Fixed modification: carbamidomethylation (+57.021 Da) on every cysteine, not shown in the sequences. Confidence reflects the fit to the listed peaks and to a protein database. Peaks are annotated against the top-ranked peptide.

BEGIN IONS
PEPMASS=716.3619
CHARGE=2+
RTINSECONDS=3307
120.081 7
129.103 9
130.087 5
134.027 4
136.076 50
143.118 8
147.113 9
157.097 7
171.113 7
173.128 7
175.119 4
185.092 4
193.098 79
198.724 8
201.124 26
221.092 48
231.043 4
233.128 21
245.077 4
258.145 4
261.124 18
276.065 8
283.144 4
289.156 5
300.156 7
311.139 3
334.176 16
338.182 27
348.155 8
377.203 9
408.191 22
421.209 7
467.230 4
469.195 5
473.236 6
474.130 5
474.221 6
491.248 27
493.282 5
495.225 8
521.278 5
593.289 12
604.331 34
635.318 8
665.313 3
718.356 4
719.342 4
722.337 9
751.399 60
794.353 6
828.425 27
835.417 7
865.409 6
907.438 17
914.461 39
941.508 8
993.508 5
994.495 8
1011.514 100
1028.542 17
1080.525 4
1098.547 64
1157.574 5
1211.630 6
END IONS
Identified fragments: F immonium at 120.081, y1-H2O at 129.103, y1-NH3 at 130.087, Y immonium at 136.076, y1 at 147.113, int. SP-CO at 157.097, int. IS-CO at 173.128, int. SP at 185.092, a2 at 193.098, int. IS at 201.124, b2 at 221.092, int. PY-CO at 233.128, y2-H2O at 258.145, int. PY at 261.124, int. YF-CO at 283.144, int. YF at 311.139, b3 at 334.176, int. SPY at 348.155, y3 at 377.203, int. PYF at 408.191, b4 at 421.209, y4-H2O at 473.236, y4-NH3 at 474.221, y4 at 491.248, int. SPYF at 495.225, int. PYFL at 521.278, y5 at 604.331, int. PYFLN at 635.318, y6 at 751.399, y7 at 914.461, y8-H2O at 993.508, y8-NH3 at 994.495, y8 at 1011.514, y9 at 1098.547, y10 at 1211.630
Possible peptides:
1) GYISPYFLNTEK, probability 0.99
PTMs: none
Elemental formula: C68H98N14O20
Monoisotopic mass: 1430.7082 Da
Intensity explained: 76%
Bond coverage: 9 of 11
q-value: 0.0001
Precursor neutral mass: 1430.709 Da
Order taken from the database: G1-Y2, T10-E11

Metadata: organism=Schistosoma mansoni. Sample details: material: esophageal fragment; time: adult, 45 days after mouse infection. Protease used: trypsin.